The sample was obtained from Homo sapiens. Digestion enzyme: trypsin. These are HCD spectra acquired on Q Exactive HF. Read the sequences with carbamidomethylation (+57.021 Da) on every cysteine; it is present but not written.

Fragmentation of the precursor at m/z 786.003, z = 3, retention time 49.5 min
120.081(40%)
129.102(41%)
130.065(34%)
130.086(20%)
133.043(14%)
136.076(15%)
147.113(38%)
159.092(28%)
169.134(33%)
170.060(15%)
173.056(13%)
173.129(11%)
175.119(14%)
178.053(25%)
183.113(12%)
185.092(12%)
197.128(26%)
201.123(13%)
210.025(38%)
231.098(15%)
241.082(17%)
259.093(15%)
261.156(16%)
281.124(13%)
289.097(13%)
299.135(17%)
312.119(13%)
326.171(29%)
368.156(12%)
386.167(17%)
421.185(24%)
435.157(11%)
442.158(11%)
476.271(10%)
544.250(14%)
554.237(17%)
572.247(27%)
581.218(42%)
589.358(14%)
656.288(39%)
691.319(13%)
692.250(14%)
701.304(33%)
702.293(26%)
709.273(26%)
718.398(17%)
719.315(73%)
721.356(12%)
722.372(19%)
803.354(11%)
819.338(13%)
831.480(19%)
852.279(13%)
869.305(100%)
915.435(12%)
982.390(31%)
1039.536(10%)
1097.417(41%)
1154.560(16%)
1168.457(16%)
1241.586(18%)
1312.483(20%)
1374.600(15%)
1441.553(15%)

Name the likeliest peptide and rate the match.
PSNSWFPVEGSADICQCCNK (confident, 99%)

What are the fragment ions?
120.081 imm. F, 129.102 y1-H2O, 130.086 y1-NH3, 133.043 imm. C(cam), 147.113 y1, 159.092 imm. W, 169.134 int PV-CO, 185.092 b2, 197.128 int PV, 261.156 y2, 281.124 b3-H2O, 289.097 int CQ, 299.135 b3, 326.171 int PVE, 368.156 b4-H2O, 386.167 b4, 421.185 y3, 435.157 y6²⁺, 544.250 a5, 554.237 b5-H2O, 572.247 b5, 581.218 y4, 691.319 a6, 692.250 y5-NH3, 701.304 b6-H2O, 702.293 b6-NH3, 709.273 y5, 719.315 b6, 819.338 y14²⁺, 852.279 y6-NH3, 869.305 y6, 915.435 b8, 982.390 y7, 1097.417 y8, 1168.457 y9, 1374.600 b13, 1441.553 y12

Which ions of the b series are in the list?
b2, b3, b4, b5, b6, b8 and b13.

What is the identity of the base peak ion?
The peak at m/z 869.305 belongs to y6, i.e. the last 6 residues (CQCCNK), charge 1+.

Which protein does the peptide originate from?
Zona pellucida sperm-binding protein 3 (ZP3, P21754), residues 305 to 324.